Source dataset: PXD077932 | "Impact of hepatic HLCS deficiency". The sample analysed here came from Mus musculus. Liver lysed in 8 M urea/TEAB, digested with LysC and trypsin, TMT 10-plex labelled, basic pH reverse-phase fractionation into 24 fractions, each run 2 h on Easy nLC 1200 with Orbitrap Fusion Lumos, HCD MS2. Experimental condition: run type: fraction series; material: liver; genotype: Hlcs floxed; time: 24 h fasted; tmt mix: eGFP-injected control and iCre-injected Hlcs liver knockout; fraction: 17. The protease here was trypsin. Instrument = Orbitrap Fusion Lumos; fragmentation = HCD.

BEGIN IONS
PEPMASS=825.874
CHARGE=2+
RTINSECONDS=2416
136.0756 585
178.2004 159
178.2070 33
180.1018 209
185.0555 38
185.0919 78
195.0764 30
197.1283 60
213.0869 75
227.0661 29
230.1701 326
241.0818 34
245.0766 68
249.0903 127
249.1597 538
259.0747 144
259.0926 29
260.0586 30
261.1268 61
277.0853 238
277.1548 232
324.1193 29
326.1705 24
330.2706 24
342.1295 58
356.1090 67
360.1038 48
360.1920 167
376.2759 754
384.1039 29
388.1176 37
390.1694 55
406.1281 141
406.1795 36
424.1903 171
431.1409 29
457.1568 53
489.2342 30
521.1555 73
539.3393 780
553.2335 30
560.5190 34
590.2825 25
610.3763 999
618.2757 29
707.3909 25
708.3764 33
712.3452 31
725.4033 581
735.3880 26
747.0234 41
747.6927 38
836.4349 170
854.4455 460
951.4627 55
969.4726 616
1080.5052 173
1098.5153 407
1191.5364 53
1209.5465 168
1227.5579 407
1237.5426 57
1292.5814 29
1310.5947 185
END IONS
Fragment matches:
mz,ion
376.2759,y(1) +K(+229.16)
539.3393,y(2) +Y
610.3763,y(3) +A
725.4033,y(4) +D
854.4455,y(5) +E
969.4726,y(6) +D
1098.5153,y(7) +E
1227.5579,y(8) +E
277.1548,b(2) +YL
424.1903,b(3) +M(+15.99)
553.2335,b(4) +E
707.3909,y(4)-H2O
708.3764,y(4)-NH3
836.4349,y(5)-H2O
951.4627,y(6)-H2O
1080.5052,y(7)-H2O
1209.5465,y(8)-H2O
1310.5947,y(9)-CH4SO
360.1920,b(3)-CH4SO
406.1795,b(3)-H2O
489.2342,b(4)-CH4SO
618.2757,b(5)-CH4SO
249.1597,a(2)
227.0661,internal ED-H2O
241.0818,internal EE-H2O
245.0766,internal ED
249.0903,internal M(+15.99)E-CO
259.0747,internal M(+15.99)E-H2O
259.0926,internal EE
261.1268,internal LM(+15.99)
277.0853,internal M(+15.99)E
360.1038,internal DED
388.1176,internal M(+15.99)EE-H2O
390.1694,internal LM(+15.99)E
406.1281,internal M(+15.99)EE
431.1409,internal DEDA
521.1555,internal M(+15.99)EED
136.0756,imm(Y)
230.1701,intact tag
Best candidate: YLM(+15.99)EEDEDAYK(+229.16)
Reliability: 99%
Mods: oxidation on M3 and a TMT 6/10/11-plex tag on K11
Elemental formula: C69[13C]4H108N13[15N]O27S
Matched intensity: 87%
Bond coverage: 9 of 10
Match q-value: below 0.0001
Observed mass: 1649.733 Da